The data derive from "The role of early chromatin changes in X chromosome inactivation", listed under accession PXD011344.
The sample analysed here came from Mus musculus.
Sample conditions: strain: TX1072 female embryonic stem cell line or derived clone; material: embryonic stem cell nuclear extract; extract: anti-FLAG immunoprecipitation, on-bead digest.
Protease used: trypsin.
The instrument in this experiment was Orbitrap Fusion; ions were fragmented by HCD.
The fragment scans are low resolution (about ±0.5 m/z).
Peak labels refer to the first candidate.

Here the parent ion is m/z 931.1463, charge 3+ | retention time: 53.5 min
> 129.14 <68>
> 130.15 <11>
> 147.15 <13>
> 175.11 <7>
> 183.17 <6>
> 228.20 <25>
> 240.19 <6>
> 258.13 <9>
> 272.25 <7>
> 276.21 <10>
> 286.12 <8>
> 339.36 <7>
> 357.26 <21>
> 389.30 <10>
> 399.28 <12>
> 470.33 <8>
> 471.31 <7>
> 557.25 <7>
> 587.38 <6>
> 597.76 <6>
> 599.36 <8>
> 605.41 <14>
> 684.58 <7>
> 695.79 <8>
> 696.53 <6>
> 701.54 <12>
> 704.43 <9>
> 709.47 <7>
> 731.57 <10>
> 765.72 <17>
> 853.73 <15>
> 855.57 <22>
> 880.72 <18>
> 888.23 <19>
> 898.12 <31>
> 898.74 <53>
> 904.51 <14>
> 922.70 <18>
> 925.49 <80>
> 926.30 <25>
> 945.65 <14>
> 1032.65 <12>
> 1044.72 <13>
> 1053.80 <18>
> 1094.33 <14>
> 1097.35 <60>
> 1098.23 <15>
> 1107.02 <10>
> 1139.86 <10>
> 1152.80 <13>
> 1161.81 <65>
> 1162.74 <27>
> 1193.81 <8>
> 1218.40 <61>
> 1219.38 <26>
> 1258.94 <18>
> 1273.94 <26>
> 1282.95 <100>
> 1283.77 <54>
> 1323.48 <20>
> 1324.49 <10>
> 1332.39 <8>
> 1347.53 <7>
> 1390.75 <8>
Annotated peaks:
y(1) 147.15
y(2) 276.21
y(3) 389.30
y(5) 605.41
y(6) 704.43
y(8) 904.51
y(9) 1032.65
y(12) 1390.75
y(12)++ 695.79
y(15)++ 888.23
y(16)++ 945.65
y(18)++ 1053.80
y(19)++ 1097.35
y(21)++ 1218.40
y(22)++ 1282.95
y(22)+++ 855.57
y(23)+++ 898.12
b(2) 228.20
b(3) 357.26
b(4) 470.33
b(5) 599.36
b(12)++ 701.54
b(13)++ 765.72
b(15)++ 880.72
b(19)++ 1094.33
b(22)++ 1258.94
b(23)++ 1323.48
y(1)-H2O 129.14
y(2)-H2O 258.13
y(20)-H2O++ 1152.80
b(3)-H2O 339.36
b(18)++ or y(18)-H2O++ 1044.72
y(20)++ or y(10) 1161.81
precursor-H2O+++ 925.49
Likeliest peptide: VKELESSEDRLDKTEQSLVSELEK
Posterior probability: 99%
Monoisotopic mass: 2790.4135 Da
Precursor error: +1.3 ppm
Bond coverage: 17 of 23
Source protein: Leucine zipper protein 1 (Luzp1, Q8R4U7)
Protein positions: 162-185
Species: Mus musculus
Order taken from the database: S7-E8, R10-D12, T14-E15, S17-L18, S20-E21